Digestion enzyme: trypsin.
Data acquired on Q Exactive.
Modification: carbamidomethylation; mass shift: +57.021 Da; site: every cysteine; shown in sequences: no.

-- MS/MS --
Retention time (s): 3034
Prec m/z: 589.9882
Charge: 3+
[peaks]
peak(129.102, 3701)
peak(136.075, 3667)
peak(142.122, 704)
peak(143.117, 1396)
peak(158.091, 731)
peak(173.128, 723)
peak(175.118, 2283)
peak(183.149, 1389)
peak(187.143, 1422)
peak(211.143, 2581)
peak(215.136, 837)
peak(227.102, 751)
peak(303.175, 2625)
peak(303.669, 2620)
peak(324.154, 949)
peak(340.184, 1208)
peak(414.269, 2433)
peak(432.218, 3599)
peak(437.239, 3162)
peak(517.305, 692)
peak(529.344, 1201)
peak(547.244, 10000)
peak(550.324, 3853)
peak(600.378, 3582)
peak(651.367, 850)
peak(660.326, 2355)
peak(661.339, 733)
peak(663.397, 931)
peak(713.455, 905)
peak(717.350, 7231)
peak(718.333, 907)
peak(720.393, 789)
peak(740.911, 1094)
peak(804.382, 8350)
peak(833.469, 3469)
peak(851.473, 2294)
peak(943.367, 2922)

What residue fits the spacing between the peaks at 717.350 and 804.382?
The gap amounts to 87.032; the matching residue is serine (S) at residue mass 87.032.

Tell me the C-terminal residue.
Arginine (R)

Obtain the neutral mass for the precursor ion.
First m/z − 1.00728, then × 3: 1766.943 Da.

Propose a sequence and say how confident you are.
IPPEILTSLSGIDEAGR
Reliability: 99%

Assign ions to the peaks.
158.091: y1-NH3
175.118: y1
183.149: a2
187.143: internal LT-CO
211.143: b2
215.136: internal LT
227.102: internal PE
303.175: y3
324.154: internal PPE
340.184: internal PEI
432.218: y4
437.239: b4
547.244: y5
550.324: b5
651.367: internal PPEILT
660.326: y6
663.397: b6
717.350: y7
804.382: y8
833.469: b8-H2O
851.473: b8